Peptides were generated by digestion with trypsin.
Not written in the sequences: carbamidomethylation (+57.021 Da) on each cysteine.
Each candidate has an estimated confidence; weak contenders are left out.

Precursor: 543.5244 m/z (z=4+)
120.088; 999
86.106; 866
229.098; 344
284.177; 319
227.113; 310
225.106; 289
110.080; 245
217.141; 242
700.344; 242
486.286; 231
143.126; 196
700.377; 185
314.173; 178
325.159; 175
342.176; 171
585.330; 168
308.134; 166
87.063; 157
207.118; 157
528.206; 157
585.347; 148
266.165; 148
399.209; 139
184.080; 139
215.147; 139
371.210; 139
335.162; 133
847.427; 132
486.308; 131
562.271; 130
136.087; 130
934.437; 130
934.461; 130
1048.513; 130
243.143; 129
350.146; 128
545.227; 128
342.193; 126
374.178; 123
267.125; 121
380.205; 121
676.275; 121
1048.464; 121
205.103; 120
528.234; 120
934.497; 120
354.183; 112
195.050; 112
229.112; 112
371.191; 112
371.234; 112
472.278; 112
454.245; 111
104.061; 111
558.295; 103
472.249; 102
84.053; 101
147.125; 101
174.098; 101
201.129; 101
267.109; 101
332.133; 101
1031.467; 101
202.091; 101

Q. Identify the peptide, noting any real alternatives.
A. NNLYGMIFGLNSFDITSHK, probability 99%

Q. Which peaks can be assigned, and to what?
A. y2 = 284.177, b3 = 342.176, y5 = 585.330, y3 = 371.210, y7 = 847.427, b5 = 562.271, y8 = 934.461, y9 = 1048.513, b5-NH3 = 545.227, b6-NH3 = 676.275, y3-NH3 = 354.183, y4-H2O = 454.245, y4 = 472.249, y9-NH3 = 1031.467

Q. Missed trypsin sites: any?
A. Missed cleavages: none.

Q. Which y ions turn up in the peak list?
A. y2, y3, y4, y5, y7, y8 and y9.

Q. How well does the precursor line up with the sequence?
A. m/z calculated: 543.5202. Resulting error: +7.7 ppm.